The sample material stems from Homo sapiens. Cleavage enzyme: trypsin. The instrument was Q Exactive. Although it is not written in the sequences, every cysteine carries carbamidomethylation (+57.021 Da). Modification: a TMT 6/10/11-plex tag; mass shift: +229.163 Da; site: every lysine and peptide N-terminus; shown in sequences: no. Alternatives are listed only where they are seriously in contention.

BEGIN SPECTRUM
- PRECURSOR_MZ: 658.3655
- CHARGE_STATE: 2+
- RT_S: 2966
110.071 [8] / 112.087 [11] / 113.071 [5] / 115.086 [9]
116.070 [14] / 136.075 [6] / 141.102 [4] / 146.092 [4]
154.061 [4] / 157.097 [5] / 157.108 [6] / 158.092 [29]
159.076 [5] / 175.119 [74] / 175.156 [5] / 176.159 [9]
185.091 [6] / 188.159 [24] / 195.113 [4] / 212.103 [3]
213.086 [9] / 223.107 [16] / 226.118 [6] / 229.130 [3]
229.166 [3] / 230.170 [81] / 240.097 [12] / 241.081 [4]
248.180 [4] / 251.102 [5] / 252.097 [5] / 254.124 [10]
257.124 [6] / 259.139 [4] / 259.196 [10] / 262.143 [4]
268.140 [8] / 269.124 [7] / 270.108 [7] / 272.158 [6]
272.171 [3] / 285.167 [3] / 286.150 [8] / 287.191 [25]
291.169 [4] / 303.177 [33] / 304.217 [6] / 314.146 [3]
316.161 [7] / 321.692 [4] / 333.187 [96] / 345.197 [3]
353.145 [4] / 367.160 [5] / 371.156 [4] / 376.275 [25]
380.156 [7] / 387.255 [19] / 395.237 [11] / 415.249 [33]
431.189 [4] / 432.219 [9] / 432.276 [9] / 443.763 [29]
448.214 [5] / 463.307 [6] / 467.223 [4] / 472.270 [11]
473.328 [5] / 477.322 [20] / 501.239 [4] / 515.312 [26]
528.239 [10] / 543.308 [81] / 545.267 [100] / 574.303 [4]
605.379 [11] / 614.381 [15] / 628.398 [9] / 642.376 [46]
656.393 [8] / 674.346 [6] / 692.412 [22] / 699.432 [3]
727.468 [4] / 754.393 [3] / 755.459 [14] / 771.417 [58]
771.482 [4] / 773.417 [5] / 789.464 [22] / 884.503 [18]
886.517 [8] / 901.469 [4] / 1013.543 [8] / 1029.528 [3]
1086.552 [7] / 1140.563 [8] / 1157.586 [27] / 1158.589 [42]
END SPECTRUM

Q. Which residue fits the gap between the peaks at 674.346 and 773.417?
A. Measured gap 99.071 versus residue mass 99.068: a match to valine (V).

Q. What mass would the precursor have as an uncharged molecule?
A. It is 1314.716 Da, since (m/z − 1.00728) × 2 gives that value.

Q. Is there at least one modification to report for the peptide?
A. No reportable modification.

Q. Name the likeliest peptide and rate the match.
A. GQQVIEEQR, probability 0.90

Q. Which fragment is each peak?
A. 112.09 (R-NH3 immonium), 157.11 (y1-H2O), 158.09 (y1-NH3), 175.12 (y1), 230.17 (cleaved tag), 259.20 (a1), 285.17 (y2-H2O), 286.15 (y2-NH3), 287.19 (b1), 303.18 (y2), 387.26 (a2), 415.25 (b2), 432.22 (y3), 515.31 (a3), 543.31 (b3), 614.38 (a4), 642.38 (b4), 674.35 (y5), 727.47 (a5), 755.46 (b5), 773.42 (y6), 884.50 (b6), 901.47 (y7), 1013.54 (b7), 1029.53 (y8)